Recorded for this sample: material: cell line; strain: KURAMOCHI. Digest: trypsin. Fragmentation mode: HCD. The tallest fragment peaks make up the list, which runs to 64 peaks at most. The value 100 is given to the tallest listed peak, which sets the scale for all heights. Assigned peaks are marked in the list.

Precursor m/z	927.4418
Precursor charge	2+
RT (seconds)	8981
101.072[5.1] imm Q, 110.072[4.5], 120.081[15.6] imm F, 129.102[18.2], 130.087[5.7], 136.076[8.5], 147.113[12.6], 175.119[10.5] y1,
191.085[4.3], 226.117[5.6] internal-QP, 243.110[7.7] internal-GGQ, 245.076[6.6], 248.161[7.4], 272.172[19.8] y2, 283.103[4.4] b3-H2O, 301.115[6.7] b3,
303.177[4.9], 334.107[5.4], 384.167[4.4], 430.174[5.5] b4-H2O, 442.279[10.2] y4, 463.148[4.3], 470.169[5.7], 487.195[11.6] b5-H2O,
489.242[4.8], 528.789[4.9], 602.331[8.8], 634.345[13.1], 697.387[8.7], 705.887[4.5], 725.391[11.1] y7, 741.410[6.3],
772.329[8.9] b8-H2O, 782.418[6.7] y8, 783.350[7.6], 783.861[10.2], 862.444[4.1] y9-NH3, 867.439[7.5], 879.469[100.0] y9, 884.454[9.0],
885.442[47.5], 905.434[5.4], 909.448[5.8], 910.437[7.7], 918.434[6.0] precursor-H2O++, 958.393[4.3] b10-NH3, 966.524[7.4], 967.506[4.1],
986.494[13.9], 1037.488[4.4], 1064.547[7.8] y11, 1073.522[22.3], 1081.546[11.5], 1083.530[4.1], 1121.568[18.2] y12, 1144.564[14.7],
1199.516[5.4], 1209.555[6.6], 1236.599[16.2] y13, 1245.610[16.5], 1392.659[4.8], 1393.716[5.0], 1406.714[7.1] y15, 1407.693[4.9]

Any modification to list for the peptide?
No, none to report.

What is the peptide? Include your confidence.
ENGFGLDGGQPGPGEGLPR
Estimated probability: 99%

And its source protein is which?
Transcription factor RelB (RELB, Q01201), residues 63 to 81.

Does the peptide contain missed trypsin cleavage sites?
No, none.